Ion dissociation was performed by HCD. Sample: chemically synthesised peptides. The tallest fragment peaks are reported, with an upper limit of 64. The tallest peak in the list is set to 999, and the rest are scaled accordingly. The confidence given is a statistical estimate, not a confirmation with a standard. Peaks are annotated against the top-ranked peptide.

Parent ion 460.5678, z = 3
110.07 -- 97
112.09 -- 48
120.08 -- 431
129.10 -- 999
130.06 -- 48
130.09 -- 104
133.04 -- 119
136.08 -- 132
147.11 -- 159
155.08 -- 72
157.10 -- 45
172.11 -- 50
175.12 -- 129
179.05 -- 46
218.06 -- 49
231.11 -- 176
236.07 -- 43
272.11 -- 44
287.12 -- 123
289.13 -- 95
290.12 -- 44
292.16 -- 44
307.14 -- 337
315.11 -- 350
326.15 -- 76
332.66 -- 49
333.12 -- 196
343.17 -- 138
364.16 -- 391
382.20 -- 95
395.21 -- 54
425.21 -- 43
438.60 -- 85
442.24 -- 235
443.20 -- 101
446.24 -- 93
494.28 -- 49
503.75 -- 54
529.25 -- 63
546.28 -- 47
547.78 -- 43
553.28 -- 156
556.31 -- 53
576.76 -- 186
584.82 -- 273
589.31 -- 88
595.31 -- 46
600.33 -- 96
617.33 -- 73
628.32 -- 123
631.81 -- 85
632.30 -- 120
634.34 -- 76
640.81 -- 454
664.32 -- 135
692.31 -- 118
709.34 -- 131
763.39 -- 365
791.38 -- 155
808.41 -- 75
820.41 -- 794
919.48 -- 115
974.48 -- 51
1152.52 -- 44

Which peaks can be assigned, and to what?
  147.11 y1
  307.14 y2
  364.16 y3
  231.11 y4(2+)
  589.31 y5
  547.78 y8(2+)
  640.81 y10(2+)
  157.10 b2
  442.24 b4
  628.32 b5
  791.38 b6
  919.48 b7
  130.09 y1-NH3
  289.13 y2-H2O
  290.12 y2-NH3
  631.81 y10-H2O(2+)
  632.30 y10-NH3(2+)
  425.21 b4-NH3
  129.10 a2
  600.33 a5
  763.39 a6
  155.08 PG internal
  218.06 GC[Carbamidomethyl] internal
  292.16 YK internal
  315.11 PGC[Carbamidomethyl] internal
  343.17 GER internal
  529.25 GERW internal
  112.09 imm(R-NH3)
  133.04 imm(C(cam))
  136.08 imm(Y)

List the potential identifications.
VGERWYKPGC[Carbamidomethyl]K
Conf.: 99%
Could also be: -

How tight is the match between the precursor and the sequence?
A theoretical m/z of 460.5678 puts the error at 0.0 ppm.